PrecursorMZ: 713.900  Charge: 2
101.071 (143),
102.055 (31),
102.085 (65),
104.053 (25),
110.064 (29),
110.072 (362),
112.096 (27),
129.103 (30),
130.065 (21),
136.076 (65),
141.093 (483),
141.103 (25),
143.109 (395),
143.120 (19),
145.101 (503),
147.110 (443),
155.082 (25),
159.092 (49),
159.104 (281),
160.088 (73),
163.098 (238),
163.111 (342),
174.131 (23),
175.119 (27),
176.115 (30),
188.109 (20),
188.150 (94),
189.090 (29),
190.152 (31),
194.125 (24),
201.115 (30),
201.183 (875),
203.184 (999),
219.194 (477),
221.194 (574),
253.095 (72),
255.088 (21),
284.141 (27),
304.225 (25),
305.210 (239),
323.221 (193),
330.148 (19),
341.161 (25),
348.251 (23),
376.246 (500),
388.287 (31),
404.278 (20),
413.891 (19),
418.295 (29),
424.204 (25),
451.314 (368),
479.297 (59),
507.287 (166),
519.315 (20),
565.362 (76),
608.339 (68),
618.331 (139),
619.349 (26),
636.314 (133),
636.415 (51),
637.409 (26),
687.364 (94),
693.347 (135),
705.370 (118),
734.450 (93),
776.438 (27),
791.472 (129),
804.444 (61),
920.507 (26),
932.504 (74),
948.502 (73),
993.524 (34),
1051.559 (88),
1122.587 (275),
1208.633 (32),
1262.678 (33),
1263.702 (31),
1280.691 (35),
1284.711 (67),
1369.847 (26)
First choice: (itraq8)-AMEGPWK(itraq8) - 99%
Modified residues: an iTRAQ 8-plex tag on the N-terminus and an iTRAQ 8-plex tag on K7 | Monoisotopic mass: 1425.7900 Da | Intensity explained: 20% | Bond coverage: 5 of 6
Fragment ions:
- 102.055: immonium E
- 104.053: immonium M
- 159.092: immonium W
- 305.210: whole tag
- 348.251: a1
- 376.246: b1
- 451.314: y1
- 479.297: a2
- 507.287: b2
- 608.339: a3
- 618.331: b3-H2O
- 693.347: b4
- 734.450: y3
- 791.472: y4
- 920.507: y5
- 1051.559: y6

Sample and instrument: Protease used: trypsin. Measured on Q Exactive.